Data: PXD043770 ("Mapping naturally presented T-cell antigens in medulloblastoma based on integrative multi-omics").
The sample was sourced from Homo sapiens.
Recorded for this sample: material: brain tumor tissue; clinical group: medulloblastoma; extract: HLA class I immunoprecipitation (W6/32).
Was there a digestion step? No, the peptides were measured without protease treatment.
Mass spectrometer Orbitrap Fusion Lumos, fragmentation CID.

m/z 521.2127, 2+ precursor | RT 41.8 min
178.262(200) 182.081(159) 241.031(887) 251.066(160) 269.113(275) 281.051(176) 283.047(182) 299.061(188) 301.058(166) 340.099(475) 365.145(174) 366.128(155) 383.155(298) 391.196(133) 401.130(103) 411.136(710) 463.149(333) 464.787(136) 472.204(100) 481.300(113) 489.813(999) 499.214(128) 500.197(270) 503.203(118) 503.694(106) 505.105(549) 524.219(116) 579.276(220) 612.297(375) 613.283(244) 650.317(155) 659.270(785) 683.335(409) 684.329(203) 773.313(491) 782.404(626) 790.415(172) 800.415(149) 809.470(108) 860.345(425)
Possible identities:
1. AEM(ox)DPVNSY (prob. 99%)
Mods: oxidation on M3
Precursor mass error: -1.2 ppm
Explained intensity: 28%
Bond coverage: 4 of 8
Observed mass: 1040.411 Da
Order not shown by the fragments: A1-D4, P5-V6
Peaks accounted for:
- y1, 182.081
- y2, 269.113
- y3-H2O, 365.145
- y3-NH3, 366.128
- y3, 383.155
- b4, 463.149
- y5, 579.276
- b6, 659.270
- b7, 773.313
- b8, 860.345